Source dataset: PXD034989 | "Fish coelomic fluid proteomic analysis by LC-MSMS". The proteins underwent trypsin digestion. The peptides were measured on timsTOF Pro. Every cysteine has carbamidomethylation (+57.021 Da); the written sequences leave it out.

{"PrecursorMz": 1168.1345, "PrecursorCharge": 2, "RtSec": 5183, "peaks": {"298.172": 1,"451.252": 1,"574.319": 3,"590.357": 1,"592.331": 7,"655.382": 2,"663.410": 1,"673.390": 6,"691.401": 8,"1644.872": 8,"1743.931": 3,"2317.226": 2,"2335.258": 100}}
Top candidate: YLTTLVPVTGLSGLQFPTHYK (low)
Neutral mass: 2334.254 Da
Marked peaks:
- y15, 1644.87
- y16, 1743.93
- b5, 592.33
- b6, 691.40
- b5-H2O, 574.32
- b6-H2O, 673.39
- a6, 663.41
- precursor, 2335.26